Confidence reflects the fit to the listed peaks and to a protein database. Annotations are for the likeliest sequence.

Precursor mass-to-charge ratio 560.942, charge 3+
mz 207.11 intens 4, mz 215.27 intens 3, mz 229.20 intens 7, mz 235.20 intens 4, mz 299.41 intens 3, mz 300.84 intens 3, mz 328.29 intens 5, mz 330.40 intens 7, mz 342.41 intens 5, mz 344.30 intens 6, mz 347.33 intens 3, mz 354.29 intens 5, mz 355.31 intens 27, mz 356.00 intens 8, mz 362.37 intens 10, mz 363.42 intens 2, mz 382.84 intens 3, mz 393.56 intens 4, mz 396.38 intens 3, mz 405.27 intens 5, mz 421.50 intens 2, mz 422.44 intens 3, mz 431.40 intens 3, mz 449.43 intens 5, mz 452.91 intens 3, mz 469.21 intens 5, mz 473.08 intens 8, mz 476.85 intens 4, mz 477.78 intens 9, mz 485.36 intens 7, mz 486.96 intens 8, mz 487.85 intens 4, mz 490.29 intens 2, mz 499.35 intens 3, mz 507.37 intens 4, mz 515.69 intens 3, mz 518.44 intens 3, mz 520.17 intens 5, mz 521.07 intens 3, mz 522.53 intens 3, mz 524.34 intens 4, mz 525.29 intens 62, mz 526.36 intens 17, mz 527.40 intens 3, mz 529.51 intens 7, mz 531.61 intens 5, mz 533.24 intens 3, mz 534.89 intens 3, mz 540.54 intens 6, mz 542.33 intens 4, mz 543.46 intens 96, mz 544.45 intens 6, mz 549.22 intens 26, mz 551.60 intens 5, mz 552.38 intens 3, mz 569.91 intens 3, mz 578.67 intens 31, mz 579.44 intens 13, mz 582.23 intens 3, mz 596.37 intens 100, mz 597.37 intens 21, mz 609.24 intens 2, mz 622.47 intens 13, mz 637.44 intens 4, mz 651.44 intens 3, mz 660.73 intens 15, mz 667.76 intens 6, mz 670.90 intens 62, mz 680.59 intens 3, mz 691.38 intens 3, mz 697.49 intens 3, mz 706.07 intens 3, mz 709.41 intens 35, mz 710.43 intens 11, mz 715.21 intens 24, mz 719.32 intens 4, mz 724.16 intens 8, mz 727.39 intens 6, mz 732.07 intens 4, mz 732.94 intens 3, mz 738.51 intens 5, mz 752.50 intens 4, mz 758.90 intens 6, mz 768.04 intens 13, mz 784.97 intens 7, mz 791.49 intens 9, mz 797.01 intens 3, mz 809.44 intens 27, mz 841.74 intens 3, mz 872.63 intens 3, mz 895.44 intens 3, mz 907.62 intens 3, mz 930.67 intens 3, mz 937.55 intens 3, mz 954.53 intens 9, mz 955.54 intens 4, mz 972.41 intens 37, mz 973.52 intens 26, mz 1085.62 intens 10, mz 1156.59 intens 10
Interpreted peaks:
- 362.37: y3
- 525.29: y4
- 596.37: y5
- 709.41: y6
- 355.31: y6²⁺
- 724.16: y13²⁺
- 235.20: b2
- 809.44: b8
- 972.41: b9
- 486.96: b9²⁺
- 1085.62: b10
- 543.46: b10²⁺
- 1156.59: b11
- 578.67: b11²⁺
- 660.73: b12²⁺
- 768.04: b14²⁺
- 691.38: y6-H2O
- 791.49: b8-H2O
- 954.53: b9-H2O
- 477.78: b9-H2O²⁺
- 207.11: a2
- 363.42: y3 13C
- 526.36: y4 13C
- 597.37: y5 13C
- 710.43: y6 13C
- 955.54: b9-H2O 13C
- 973.52: b9 13C
Match: FSITSDTGYLAYNTK (prob. 99%)
Modified residues: none | Chemical formula: C76H113N17O26 | Intensity explained: 59% | Bonds covered: 7 of 14 | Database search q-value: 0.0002 | Observed mass: 1679.804 Da | Stretches of unproven order: F1-S2, I3-G8, N13-T14

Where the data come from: The study covers Bathymodiolus thermophilus and Bathymodiolus azoricus. Recorded for this sample: material: gill tissue. Protein digestion was performed with trypsin. MS2 resolution: low (0.5 m/z tolerance).